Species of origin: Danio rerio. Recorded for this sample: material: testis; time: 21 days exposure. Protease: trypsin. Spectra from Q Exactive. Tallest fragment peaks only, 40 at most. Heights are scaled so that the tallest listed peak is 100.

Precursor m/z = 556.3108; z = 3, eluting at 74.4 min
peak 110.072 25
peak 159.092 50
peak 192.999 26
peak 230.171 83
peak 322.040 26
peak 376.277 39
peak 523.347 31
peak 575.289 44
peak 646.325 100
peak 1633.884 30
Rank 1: [+229.1629]-DTEAIWAQFK[+229.1629], highly likely, 90%
Mods: a TMT 6/10/11-plex tag on the N-terminus and a TMT 6/10/11-plex tag on K10
Elemental formula: C72[13C]8H121N15[15N]2O21
Monoisotopic mass: 1665.9132 Da
Explained intensity: 76%
Cleavages seen: 4 of 9
Source protein: Vitellogenin 2 (vtg2, Q1MTC4)
Residues: 347-356
Organism: Danio rerio
Precursor neutral mass: 1665.911 Da
Matched peaks:
peak 110.072 25 (n/a)
peak 159.092 50 (imm. W)
peak 192.999 26 (n/a)
peak 230.171 83 (cleaved tag)
peak 322.040 26 (n/a)
peak 376.277 39 (y1)
peak 523.347 31 (y2)
peak 575.289 44 (b3)
peak 646.325 100 (b4)
peak 1633.884 30 (n/a)